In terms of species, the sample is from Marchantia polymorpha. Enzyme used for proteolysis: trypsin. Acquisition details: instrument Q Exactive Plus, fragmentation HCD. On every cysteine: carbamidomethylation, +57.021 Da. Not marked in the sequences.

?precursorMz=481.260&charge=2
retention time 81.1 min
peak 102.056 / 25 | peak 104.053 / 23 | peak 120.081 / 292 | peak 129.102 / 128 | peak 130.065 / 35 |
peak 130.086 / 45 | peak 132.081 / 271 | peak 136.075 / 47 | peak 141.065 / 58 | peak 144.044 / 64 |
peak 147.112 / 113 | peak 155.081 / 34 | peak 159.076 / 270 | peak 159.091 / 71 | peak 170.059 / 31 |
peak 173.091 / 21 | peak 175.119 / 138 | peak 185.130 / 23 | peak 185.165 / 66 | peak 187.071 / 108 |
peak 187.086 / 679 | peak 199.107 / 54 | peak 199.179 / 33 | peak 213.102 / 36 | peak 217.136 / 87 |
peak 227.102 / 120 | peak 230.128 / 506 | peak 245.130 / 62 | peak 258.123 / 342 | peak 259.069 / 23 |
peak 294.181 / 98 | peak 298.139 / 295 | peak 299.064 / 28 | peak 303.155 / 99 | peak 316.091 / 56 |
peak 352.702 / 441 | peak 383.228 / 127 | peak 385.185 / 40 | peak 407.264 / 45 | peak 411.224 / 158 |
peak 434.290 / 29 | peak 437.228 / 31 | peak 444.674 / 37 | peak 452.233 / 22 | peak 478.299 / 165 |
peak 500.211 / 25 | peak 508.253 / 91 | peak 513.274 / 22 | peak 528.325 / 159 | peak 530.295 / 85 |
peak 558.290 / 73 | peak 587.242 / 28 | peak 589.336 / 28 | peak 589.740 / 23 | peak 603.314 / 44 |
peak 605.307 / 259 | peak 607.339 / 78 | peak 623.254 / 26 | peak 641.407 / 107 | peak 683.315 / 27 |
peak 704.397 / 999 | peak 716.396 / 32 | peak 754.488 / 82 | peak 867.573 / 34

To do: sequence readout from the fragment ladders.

The precursor appears at m/z 481.260 with charge 2+; its neutral mass is 960.505 Da.

y series, C-terminal residue first, counted from water plus a proton (19.018):
y1 147.112: +128.094 = K
y2 294.181: +147.069 = F
y3 407.264: +113.083 = L/I
y4 478.299: +71.035 = A
y5 607.339: +129.040 = E
y6 704.397: +97.058 = P
From the last y ion up to MH+: 257.12 = possibly A + W, or E + Q

So far the sequence reads (257.12 Da)PEALFK, with masses in place of the unread parts. Read L as L or I.

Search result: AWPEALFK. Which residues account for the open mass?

257.12 Da is AW, whose residues add up to 257.116.
Whole peptide: calculated 960.507 Da, measured 960.505.

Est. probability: 0.99
Peaks accounted for:
102.056 → imm(E)
120.081 → imm(F)
129.102 → y1-H2O
130.086 → y1-NH3
147.112 → y1
159.091 → imm(W)
185.130 → int(AL)
199.107 → int(PE-CO)
227.102 → int(PE)
230.128 → a2
258.123 → b2
294.181 → y2
298.139 → int(PEA)
352.702 → y6^2
407.264 → y3
411.224 → int(PEAL)
437.228 → y7-NH3^2
478.299 → y4
558.290 → int(PEALF)
589.336 → y5-H2O
607.339 → y5
704.397 → y6